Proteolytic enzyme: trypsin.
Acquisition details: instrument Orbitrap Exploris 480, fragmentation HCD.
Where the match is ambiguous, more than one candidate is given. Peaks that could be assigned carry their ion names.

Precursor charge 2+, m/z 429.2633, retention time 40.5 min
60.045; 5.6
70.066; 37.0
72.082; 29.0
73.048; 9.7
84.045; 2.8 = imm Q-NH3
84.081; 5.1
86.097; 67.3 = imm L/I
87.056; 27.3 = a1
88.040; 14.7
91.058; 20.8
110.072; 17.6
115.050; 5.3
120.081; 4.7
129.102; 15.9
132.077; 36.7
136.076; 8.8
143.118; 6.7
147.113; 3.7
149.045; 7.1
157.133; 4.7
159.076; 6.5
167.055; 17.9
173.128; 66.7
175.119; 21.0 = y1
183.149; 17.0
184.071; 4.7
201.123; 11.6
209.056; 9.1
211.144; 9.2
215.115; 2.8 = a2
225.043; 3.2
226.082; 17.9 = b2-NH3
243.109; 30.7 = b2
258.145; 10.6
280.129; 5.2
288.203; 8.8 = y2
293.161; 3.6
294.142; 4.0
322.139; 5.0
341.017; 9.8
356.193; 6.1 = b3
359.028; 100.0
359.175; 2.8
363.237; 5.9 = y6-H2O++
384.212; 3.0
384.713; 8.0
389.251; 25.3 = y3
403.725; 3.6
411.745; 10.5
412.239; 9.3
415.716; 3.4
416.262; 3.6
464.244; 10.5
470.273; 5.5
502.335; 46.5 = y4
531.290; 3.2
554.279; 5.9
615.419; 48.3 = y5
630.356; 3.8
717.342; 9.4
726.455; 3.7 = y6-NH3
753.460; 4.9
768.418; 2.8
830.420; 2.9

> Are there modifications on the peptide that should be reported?
No, none to report.

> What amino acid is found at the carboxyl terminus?
It is arginine (R).

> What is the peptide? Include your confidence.
#1 NQLLTIR [99%]